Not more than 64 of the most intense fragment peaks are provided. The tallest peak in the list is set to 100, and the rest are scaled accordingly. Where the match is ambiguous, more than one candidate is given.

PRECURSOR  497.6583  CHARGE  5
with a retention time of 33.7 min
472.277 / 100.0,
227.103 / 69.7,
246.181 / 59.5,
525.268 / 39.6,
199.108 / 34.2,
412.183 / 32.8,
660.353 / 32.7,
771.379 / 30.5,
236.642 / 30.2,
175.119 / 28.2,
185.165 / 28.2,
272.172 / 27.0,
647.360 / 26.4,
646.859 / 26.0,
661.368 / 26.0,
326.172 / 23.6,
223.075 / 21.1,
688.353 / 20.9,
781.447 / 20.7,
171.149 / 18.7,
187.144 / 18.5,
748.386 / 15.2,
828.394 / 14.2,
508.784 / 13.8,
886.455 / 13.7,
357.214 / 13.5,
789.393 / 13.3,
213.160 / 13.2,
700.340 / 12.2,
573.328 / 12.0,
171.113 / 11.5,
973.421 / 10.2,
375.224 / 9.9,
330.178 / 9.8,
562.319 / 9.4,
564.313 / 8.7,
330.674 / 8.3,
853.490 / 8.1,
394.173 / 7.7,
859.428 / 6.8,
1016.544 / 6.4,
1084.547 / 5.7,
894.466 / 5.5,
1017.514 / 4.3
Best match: QGKDIYTIDHTKPTPESTPEVK
Chance of being right: 90%
Monoisotopic mass: 2483.2544 Da | Mass error: +0.3 ppm | Cleavages seen: 8 of 21 | Protein's organism: Mus musculus | Neutral mass: 2483.255 Da
Fragment matches: 246.181 [y2], 375.224 [y3], 472.277 [y4], 236.642 [y4^2], 573.328 [y5], 660.353 [y6], 789.393 [y7], 886.455 [y8], 1084.547 [y10], 357.214 [y3-18], 771.379 [y7-18], 412.183 [b4-17], 525.268 [b5-17], 171.113 [internal-PT-28], 199.108 [internal-PT], 227.103 [internal-PE], 326.172 [internal-PEV]

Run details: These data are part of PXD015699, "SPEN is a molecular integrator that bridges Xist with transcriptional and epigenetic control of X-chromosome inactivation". Sampled organism(s): Mus musculus. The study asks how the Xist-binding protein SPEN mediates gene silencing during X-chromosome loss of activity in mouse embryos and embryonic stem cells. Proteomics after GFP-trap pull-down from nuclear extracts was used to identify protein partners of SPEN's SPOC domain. Conditions of this sample: material: nuclear extract; extract: GFP-trap immunoprecipitate. Proteins were digested with trypsin. Fragmentation by HCD; spectra measured on Q Exactive HF-X.